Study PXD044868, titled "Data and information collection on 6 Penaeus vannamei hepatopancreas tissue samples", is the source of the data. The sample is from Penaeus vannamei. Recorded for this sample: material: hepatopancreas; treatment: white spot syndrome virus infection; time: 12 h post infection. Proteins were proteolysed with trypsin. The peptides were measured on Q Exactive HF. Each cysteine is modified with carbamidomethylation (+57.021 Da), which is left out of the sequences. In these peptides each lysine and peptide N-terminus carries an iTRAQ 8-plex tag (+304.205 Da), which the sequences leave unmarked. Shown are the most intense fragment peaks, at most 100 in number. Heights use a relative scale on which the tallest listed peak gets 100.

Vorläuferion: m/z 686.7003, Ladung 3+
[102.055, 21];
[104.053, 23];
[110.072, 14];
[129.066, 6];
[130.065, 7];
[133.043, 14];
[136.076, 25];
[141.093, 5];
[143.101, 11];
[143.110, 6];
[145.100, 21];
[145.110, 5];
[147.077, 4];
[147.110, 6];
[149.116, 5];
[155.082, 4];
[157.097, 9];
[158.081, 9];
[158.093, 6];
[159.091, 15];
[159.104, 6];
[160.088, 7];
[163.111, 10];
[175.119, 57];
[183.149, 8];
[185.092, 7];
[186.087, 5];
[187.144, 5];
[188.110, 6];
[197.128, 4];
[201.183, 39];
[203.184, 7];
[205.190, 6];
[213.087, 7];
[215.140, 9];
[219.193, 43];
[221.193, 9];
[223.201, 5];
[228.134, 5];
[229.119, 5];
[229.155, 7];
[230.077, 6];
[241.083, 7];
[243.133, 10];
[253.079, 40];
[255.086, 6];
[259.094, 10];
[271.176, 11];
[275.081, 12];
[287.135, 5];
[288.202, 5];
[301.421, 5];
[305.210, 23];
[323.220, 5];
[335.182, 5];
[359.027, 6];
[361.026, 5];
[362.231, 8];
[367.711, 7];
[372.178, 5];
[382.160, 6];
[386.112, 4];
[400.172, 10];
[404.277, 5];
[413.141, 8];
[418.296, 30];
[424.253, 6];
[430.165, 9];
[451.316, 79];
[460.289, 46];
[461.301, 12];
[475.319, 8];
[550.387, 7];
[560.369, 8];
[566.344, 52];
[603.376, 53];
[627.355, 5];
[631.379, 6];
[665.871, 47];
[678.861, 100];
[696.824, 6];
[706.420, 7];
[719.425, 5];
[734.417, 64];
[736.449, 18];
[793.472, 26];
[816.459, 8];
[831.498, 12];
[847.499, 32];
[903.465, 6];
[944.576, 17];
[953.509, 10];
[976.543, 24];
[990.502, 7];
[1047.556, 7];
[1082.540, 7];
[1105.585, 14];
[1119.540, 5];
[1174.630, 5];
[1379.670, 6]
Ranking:
  LGQMIEECGGLDK, probability 99%
Modifications: only the fixed ones; Elemental formula: C73[13C]14H148N22[15N]2O28S2; Error: +2.1 ppm
Annotation:
- immonium E, 102.055
- immonium M, 104.053
- immonium C(cam), 133.043
- internal GGL, 228.134
- internal CGG, 275.081
- whole tag, 305.210
- internal IEE, 372.178
- b1, 418.296
- y1, 451.316
- b2, 475.319
- y2, 566.344
- b3, 603.376
- a4, 706.420
- y4-NH3, 719.425
- b4, 734.417
- y4, 736.449
- y5, 793.472
- b5, 847.499
- y6, 953.509
- b6, 976.543
- y7, 1082.540
- b7, 1105.585
- b10, 1379.670